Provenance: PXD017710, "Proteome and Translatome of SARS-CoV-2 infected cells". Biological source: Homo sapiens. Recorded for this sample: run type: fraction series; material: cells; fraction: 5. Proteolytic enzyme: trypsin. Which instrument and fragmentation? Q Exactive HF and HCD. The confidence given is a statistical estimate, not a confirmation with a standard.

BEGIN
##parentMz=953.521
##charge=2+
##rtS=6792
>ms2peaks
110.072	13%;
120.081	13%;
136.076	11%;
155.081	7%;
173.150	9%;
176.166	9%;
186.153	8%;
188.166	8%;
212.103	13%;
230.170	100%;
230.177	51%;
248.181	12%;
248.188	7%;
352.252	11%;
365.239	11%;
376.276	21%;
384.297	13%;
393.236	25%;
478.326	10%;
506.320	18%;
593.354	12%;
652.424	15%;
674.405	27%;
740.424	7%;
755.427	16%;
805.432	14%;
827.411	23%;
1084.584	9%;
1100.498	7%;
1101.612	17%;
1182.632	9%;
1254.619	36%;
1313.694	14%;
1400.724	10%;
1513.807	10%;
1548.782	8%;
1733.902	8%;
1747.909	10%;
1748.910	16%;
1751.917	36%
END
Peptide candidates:
#1 (+229.16)-YISPDQLADLYK(+229.16) with a sodium ion in place of a proton (+21.982 Da) (unlocalised)	90%
Protein match: Alpha-enolase (ENO1, P06733)
Taxon: Homo sapiens
Neutral mass: 1905.027 Da
Annotation: whole tag (230.170); b9 (1254.619); b1 (393.236); y1 (376.276); b2 (506.320); y7 (1101.612); y3 (652.424); y9 (1313.694); b5 (805.432); b3 (593.354); a1 (365.239); Y immonium (136.076); y10 (1400.724); a2 (478.326); y11 (1513.807); y7-NH3 (1084.584)